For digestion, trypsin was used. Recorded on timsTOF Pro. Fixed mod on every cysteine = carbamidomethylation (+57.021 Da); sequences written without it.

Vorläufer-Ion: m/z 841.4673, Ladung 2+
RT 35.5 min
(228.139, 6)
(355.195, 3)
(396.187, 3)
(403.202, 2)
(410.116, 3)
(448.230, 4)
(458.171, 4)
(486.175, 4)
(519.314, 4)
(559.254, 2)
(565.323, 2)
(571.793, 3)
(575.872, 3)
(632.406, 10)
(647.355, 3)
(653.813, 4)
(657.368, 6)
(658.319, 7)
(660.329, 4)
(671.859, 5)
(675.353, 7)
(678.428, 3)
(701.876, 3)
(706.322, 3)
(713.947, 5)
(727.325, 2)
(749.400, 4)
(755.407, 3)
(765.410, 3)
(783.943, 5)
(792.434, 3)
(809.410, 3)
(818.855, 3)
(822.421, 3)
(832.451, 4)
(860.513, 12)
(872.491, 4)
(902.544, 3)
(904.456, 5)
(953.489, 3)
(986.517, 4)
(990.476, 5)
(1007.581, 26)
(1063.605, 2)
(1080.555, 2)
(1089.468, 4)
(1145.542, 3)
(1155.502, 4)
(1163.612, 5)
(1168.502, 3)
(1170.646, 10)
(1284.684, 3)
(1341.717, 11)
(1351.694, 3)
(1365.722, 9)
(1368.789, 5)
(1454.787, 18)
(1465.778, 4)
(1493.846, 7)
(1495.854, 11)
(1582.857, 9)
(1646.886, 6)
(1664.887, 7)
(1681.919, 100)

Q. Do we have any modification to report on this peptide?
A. No, there is none to report.

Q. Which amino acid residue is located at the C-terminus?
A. Lysine (K).

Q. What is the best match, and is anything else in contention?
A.
1) VQIGNYFIDLSLATK - 0.99

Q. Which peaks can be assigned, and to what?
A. 519.314 -> y5; 632.406 -> y6; 647.355 -> a6; 658.319 -> b6-17; 675.353 -> b6; 822.421 -> b7; 832.451 -> precursor-18^2; 860.513 -> y8; 1007.581 -> y9; 1163.612 -> b10; 1170.646 -> y10; 1284.684 -> y11; 1341.717 -> y12; 1454.787 -> y13; 1582.857 -> y14; 1681.919 -> precursor